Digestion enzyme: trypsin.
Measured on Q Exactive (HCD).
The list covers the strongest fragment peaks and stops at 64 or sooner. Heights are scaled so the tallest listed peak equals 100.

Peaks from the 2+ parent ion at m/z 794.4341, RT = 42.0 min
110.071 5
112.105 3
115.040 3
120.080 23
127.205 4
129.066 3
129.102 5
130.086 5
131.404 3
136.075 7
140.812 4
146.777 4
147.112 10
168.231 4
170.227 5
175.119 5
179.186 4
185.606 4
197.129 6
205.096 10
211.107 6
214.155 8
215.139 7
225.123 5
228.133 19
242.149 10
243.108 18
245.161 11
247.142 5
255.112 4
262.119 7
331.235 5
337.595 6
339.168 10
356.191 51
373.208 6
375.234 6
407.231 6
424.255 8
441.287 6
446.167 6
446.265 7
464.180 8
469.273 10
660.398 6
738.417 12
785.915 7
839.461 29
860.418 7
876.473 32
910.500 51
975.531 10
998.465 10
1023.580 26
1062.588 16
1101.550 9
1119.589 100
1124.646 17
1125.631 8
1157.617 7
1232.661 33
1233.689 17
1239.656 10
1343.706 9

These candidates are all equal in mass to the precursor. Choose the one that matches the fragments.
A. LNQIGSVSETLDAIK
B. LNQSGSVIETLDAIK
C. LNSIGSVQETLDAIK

A
Matches (b and y ions) = 12 for A, 7 for B and 5 for C.

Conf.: confident
Peak identities: y_1-H2O = 129.102 | y_1-NH3 = 130.086 | y_1 = 147.112 | TL-H2O internal = 197.129 | b_2-NH3 = 211.107 | QI-CO internal = 214.155 | TL internal = 215.139 | b_2 = 228.133 | QI internal = 242.149 | NQ internal = 243.108 | y_3 = 331.235 | b_3-NH3 = 339.168 | b_3 = 356.191 | y_4 = 446.265 | b_4 = 469.273 | y_6 = 660.398 | precursor-NH3²⁺ = 785.915 | y_8 = 876.473 | y_9 = 975.531 | y_10 = 1062.588 | y_11 = 1119.589 | y_12 = 1232.661 | y_13-NH3 = 1343.706
Further peaks fit a co-eluting peptide: FGGSDTLATSYILSR, charge 2, m/z 794.40; its peaks: y_1 = 175.119 | b_2 = 205.096 | b_3 = 262.119 | y_3 = 375.234 | b_5 = 464.180 | y_6 = 738.417 | y_7 = 839.461 | y_8 = 910.500 | y_9 = 1023.580 | y_11 = 1239.656